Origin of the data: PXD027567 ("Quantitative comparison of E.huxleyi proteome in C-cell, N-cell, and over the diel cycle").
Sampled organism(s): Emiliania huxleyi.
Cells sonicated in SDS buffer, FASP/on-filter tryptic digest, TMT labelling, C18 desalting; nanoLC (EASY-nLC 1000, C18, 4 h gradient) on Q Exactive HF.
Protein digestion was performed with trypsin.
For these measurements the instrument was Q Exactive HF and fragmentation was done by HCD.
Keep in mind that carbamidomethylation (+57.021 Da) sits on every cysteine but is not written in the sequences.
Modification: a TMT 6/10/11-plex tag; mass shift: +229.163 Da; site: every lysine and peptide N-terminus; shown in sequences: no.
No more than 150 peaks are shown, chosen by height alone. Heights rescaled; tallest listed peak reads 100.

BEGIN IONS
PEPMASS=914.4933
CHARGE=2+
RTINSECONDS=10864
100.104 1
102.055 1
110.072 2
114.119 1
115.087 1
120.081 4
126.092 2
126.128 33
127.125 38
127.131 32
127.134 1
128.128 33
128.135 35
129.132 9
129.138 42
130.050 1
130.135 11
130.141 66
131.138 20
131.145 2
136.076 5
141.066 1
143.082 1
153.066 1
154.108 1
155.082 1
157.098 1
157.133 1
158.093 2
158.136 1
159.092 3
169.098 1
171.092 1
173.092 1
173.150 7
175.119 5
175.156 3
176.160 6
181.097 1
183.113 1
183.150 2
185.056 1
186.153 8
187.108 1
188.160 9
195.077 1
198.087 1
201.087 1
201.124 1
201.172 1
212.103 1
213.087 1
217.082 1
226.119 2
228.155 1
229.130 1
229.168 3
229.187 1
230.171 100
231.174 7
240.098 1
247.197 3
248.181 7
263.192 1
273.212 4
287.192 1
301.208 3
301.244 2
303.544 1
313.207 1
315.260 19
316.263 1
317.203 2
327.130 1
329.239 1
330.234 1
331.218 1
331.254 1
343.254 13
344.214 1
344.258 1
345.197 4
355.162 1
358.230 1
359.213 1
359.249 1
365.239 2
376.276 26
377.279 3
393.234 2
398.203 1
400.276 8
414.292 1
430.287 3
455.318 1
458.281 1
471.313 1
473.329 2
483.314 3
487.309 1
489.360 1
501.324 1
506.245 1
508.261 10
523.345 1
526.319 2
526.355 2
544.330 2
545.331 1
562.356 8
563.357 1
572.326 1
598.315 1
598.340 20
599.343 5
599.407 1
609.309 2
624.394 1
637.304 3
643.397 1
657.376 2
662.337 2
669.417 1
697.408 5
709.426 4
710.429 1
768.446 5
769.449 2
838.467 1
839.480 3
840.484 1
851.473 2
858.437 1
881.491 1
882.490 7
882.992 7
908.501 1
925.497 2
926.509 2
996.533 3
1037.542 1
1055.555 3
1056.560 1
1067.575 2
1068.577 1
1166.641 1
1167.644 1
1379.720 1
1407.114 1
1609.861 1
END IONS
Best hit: IGM[Oxidation]DVAASEFWK 99%
Chemical formula: C78[13C]8H132N16[15N]2O23S | Mass error: +4.3 ppm | Share of listed intensity explained: 78% | Bonds covered: 10 of 11 | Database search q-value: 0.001
Annotated peaks:
376.28,y1
562.36,y2
709.43,y3
838.47,y4
925.50,y5
996.53,y6
1067.58,y7
1166.64,y8
343.25,b1
400.28,b2
662.34,b4
359.25,y1-NH3
483.31,b3-CH4SO
598.34,b4-CH4SO
697.41,b5-CH4SO
768.45,b6-CH4SO
839.48,b7-CH4SO
926.51,b8-CH4SO
1055.56,b9-CH4SO
315.26,a1
882.49,prec-CH4SO++
102.06,immonium E
120.08,immonium F
159.09,immonium W
230.17,intact tag
126.13,reporter
127.13,reporter
127.13,reporter
127.13,reporter
128.13,reporter
128.14,reporter
129.13,reporter
129.14,reporter
130.14,reporter
130.14,reporter
131.14,reporter
131.15,reporter
231.17,intact tag 13C
316.26,a1 13C
344.26,b1 13C
377.28,y1 13C
563.36,y2 13C
599.34,b4-CH4SO 13C
710.43,y3 13C
769.45,b6-CH4SO 13C
840.48,b7-CH4SO 13C
882.99,prec-CH4SO++ 13C
1056.56,b9-CH4SO 13C
1068.58,y7 13C
1167.64,y8 13C